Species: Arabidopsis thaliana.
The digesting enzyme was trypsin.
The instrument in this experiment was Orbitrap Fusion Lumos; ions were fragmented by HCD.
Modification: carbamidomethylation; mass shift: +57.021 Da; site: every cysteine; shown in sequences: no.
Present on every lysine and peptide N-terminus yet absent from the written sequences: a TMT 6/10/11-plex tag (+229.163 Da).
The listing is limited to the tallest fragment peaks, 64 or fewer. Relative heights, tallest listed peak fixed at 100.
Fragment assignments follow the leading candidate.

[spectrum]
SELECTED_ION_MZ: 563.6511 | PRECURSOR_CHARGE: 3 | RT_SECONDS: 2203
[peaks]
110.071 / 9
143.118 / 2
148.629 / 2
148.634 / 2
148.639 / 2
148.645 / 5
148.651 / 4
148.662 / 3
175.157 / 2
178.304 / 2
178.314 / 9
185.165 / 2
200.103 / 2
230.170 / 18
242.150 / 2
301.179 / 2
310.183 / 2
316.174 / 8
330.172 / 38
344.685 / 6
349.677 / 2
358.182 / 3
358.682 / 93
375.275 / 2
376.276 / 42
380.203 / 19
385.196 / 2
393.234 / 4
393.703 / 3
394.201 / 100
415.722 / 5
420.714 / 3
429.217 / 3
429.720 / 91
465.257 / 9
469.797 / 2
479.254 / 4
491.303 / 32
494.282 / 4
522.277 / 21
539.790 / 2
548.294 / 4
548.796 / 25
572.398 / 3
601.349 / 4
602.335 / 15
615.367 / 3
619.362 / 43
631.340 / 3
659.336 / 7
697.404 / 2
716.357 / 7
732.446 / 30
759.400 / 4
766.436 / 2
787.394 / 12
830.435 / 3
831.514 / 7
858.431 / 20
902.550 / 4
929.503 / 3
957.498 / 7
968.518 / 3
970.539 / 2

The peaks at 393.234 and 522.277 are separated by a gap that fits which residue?
The residue matching the gap of 129.043 is glutamate (E), residue mass 129.043.

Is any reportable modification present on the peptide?
No reportable modification.

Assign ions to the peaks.
- 394.201: b5^2+
- 358.682: b4^2+
- 429.720: b6^2+
- 619.362: y3
- 376.276: y1
- 330.172: b3^2+
- 491.303: y2
- 732.446: y4
- 522.277: b2
- 858.431: b6
- 230.170: tag ion
- 602.335: y3-NH3
- 787.394: b5
- 110.071: immonium H
- 957.498: b7
- 716.357: b4
- 659.336: b3
- 831.514: y5
- 479.254: b7^2+
- 902.550: y6
- 601.349: y3-H2O
- 494.282: a2
- 393.234: b1
- 759.400: a5
- 631.340: a3
- 420.714: b6-H2O^2+
- 830.435: a6
- 929.503: a7
- 242.150: IQ internal
- 200.103: GAA internal
- 349.677: b4-H2O^2+
- 385.196: b5-H2O^2+
- 301.179: y3-H2O^2+
- 310.183: y3^2+

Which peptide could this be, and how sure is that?
YEHGAAVIQDK [99%]

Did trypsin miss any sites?
No, none.

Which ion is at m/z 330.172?
The identity of the m/z 330.172 peak is b3^2+: the first 3 residues (YEH), charge 2+.